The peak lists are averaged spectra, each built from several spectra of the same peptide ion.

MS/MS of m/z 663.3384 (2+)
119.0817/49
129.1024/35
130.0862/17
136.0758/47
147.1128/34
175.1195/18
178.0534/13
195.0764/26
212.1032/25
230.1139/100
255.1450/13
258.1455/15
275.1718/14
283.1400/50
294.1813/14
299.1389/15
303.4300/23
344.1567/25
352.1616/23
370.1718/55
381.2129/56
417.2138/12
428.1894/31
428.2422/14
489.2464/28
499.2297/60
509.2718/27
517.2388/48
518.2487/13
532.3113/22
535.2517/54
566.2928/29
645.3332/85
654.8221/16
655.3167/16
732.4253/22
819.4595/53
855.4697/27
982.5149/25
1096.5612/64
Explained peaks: {"y1 +K": 147.11, "y2 +Q": 275.17, "y5 +SAV": 532.31, "y7 +SL": 732.43, "y8 +S": 819.46, "y9 +Y": 982.51, "y10 +N": 1096.56, "b2 +TQ": 230.11, "b3 +N": 344.16, "y1-H2O": 129.10, "y1-NH3": 130.09, "y2-NH3": 258.15, "b2-H2O": 212.10, "precursor-NH3++": 654.82, "Y immonium": 136.08, "precursor-NH3++ isotope": 655.32}
Assignment: TQNYSSLSAVQK (confidence 99%)
Modified residues: none; Monoisotopic mass: 1324.6623 Da; Cleavages seen: 7 of 11; Order not shown by the fragments: T1-Q2, S6-L7, S8-V10

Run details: Sampled organism(s): Escherichia coli. The peptide ions were fragmented by HCD.